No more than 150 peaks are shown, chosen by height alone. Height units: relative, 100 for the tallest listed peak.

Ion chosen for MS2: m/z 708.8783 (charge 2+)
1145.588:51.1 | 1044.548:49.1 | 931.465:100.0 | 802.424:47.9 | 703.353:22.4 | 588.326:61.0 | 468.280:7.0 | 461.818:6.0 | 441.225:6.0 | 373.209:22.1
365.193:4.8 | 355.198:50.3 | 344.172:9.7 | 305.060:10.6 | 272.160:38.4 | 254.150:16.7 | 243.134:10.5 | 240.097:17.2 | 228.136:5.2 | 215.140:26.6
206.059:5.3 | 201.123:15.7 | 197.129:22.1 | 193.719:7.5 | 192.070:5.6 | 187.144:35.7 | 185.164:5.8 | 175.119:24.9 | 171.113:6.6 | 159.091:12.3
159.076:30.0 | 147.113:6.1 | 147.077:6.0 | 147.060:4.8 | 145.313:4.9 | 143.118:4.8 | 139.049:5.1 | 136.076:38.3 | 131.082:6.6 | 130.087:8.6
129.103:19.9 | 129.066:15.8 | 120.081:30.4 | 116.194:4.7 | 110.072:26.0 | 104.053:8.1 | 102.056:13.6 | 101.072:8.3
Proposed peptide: TGLTIEVDGGIWR 0.99
Modified residues: none | Formula: C63H101N17O20 | Precursor mass error: +0.8 ppm | Bonds covered: 8 of 12 | From protein: Elongation factor P (efp, P49778) | Taxon: Bacillus subtilis | Residues the ladder does not order: T1-G2, G9-W12
Labelled peaks: 175.119 y1; 588.326 y5; 703.353 y6; 802.424 y7; 931.465 y8; 1044.548 y9; 1145.588 y10; 159.076 b2; 272.160 b3; 373.209 b4; 344.172 y2-NH3; 254.150 b3-H2O; 355.198 b4-H2O; 468.280 b5-H2O; 131.082 a2; 143.118 internal GL-CO; 171.113 internal GL; 187.144 internal LT-CO; 197.129 internal LT-H2O; 215.140 internal LT; 228.136 internal GGI; 243.134 internal IE; 102.056 immonium E; 159.091 immonium W

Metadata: Organism(s): Bacillus subtilis subsp. subtilis str. 168. The study maps protein–protein interactions in Bacillus subtilis by combining in-cell crosslinking MS, co-fractionation MS and AlphaFold-Multimer structure prediction. In this co-fractionation dataset, lysates of cells crosslinked in vivo with DSSO and of untreated cells (three replicates each) were separated by size exclusion chromatography and fractions analysed by label-free LC-MS/MS to compare co-elution profiles. Sample details: strain: 168. Protein cleavage by trypsin. Recorded on Q Exactive.